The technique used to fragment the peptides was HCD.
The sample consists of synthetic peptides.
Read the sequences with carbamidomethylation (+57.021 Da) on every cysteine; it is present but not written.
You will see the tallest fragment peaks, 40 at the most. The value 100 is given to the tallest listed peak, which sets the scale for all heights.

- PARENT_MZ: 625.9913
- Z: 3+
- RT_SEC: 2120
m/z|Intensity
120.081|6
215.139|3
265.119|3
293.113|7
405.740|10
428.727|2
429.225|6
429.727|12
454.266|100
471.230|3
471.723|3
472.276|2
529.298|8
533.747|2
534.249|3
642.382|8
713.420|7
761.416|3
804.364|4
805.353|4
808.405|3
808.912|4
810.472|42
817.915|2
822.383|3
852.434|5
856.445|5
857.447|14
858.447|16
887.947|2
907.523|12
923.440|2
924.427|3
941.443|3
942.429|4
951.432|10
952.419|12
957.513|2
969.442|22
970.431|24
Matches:
* ELQQHEGFPPALGPVEK (fairly confident)
Molecular formula: C85H130N22O26
Monoisotopic mass: 1874.9527 Da
Mass error: -0.3 ppm
Explained intensity: 68%
Observed mass: 1874.952 Da
Order not shown by the fragments: E1-F8, P14-K17
Identified fragments:
120.08 F immonium
215.14 a2
405.74 y8^2+
454.27 y9^2+
472.28 y4
529.30 y5
533.75 b9^2+
534.25 b9^2+ M+1
642.38 y6
713.42 y7
804.36 b7-18
805.35 b7-17
808.91 y15-17^2+
810.47 y8
907.52 y9
941.44 a8
951.43 b8-18
952.42 b8-17
969.44 b8